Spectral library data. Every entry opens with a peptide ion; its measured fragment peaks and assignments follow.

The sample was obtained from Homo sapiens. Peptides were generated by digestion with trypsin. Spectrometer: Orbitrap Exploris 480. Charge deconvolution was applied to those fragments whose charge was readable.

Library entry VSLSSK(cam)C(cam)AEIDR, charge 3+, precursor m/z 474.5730
561.764 = 100% = y9^2
763.340 = 96% = y6
661.822 = 88% = y11^2
173.129 = 72% = int SL-CO
175.119 = 64% = y1
618.306 = 64% = y10^2
159.113 = 52% = a2
603.310 = 39% = y5
187.108 = 38% = b2
518.248 = 36% = y8^2
1122.521 = 34% = y9
201.123 = 26% = int SL
186.124 = 25%
403.230 = 24% = y3
169.097 = 23% = b2-H2O
256.129 = 21%
532.273 = 20% = y4
1035.490 = 20% = y8
948.460 = 17% = y7
722.431 = 17%
652.817 = 12% = y11-H2O^2
290.146 = 10% = y2
539.253 = 7%
552.758 = 6% = y9-H2O^2
512.295 = 6%
282.181 = 6% = b3-H2O
639.312 = 6%
270.145 = 6% = int SLS-H2O
361.719 = 6%
273.119 = 5% = y2-NH3
609.300 = 5% = y10-H2O^2
470.258 = 5%
431.225 = 5%
470.509 = 5%
158.092 = 5% = y1-NH3
375.235 = 5%
361.117 = 5% = int C(cam)AE
325.212 = 5%
595.796 = 5%
343.160 = 5%
155.118 = 5%
746.314 = 5% = y6-NH3
228.134 = 4%
183.113 = 4% = int SL-H2O
325.151 = 4%
159.092 = 4%
273.156 = 4% = int SK(cam)
288.156 = 4% = int SLS
306.160 = 4%
446.237 = 4%
238.118 = 4%
454.510 = 3%
389.249 = 3%
260.197 = 3%
204.134 = 3%
211.108 = 3%
256.650 = 3%
720.287 = 3%
1105.511 = 3% = y9-H2O M+1
386.202 = 3% = y3-NH3
443.708 = 3%
1077.498 = 3%
232.075 = 3% = int C(cam)A
666.817 = 3%
566.757 = 3%
509.242 = 3% = y8-H2O^2
454.759 = 3%
187.087 = 3%
495.738 = 3%
454.258 = 3%
360.189 = 3% = int SSK(cam)
544.249 = 3%
520.224 = 3%
674.312 = 3%
351.201 = 3%
587.234 = 3%
520.278 = 3%
1104.508 = 3% = y9-H2O
200.139 = 2%
833.383 = 2%
920.417 = 2%
745.330 = 2% = y6-H2O
250.118 = 2%
229.118 = 2% = int ID
240.134 = 2%
452.221 = 2%
197.129 = 2%
183.149 = 2%
450.002 = 2%
215.139 = 2%
1148.519 = 2%
543.753 = 2%
430.206 = 2%
339.169 = 2%
672.333 = 2%
591.255 = 2%
466.257 = 2%
175.071 = 2% = int SS
433.186 = 2% = int SK(cam)C(cam)
307.140 = 2%
Certainty: probable

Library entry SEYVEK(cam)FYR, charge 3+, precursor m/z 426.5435
136.076 = 100% = immonium Y
189.087 = 79% = a2
799.409 = 66% = y5
235.144 = 53% = int YV-CO
531.274 = 41% = y7^2
217.082 = 29% = b2
670.367 = 29% = y4
485.251 = 28% = y3
175.119 = 27% = y1
171.076 = 27%
154.050 = 25%
449.743 = 22% = y6^2
898.478 = 18% = y6
338.182 = 13% = y2
391.203 = 13% = y5-H2O^2
252.109 = 11%
400.208 = 11% = y5^2
263.139 = 10% = int YV
141.102 = 10%
265.118 = 9% = int EY-CO
335.687 = 8% = y4^2
144.066 = 8%
368.692 = 8%
586.790 = 8% = y8-H2O^2
280.129 = 7%
201.123 = 7% = int VE-CO
754.389 = 6%
781.399 = 6% = y5-H2O
186.124 = 6%
365.193 = 6%
459.292 = 5%
247.108 = 5%
508.764 = 5%
169.097 = 5%
147.113 = 5%
252.134 = 4%
782.391 = 4%
293.113 = 4% = int EY
683.409 = 4%
382.245 = 4%
197.128 = 4%
235.083 = 4%
298.139 = 4%
378.223 = 4%
229.118 = 4% = int VE
269.161 = 4%
304.663 = 3%
172.060 = 3%
595.796 = 3% = y8^2
469.277 = 3%
625.349 = 3%
158.092 = 3% = y1-NH3
409.254 = 3%
186.087 = 3%
224.176 = 3%
251.150 = 3%
479.236 = 2%
153.066 = 2%
441.282 = 2%
286.187 = 2%
321.156 = 2% = y2-NH3
431.731 = 2%
462.239 = 2%
410.240 = 2%
742.387 = 2%
378.176 = 2%
564.279 = 2%
299.169 = 2%
386.692 = 2%
239.176 = 2%
224.139 = 2%
404.861 = 2%
199.071 = 2% = b2-H2O
258.145 = 2%
377.696 = 2%
299.208 = 2%
380.145 = 2% = b3
297.156 = 2% = int EK(cam)-H2O
240.159 = 2%
247.143 = 2%
399.271 = 2%
215.139 = 2%
374.170 = 1%
315.166 = 1% = int EK(cam)
390.225 = 1%
468.221 = 1% = y3-NH3
267.170 = 1%
270.144 = 1%
222.149 = 1%
185.103 = 1%
223.155 = 1%
555.797 = 1%
298.664 = 1%
242.150 = 1%
136.040 = 1%
283.144 = 1%
275.102 = 1% = int EY-H2O
381.261 = 1%
522.762 = 1% = y7-NH3^2
724.367 = 1%
Certainty: probable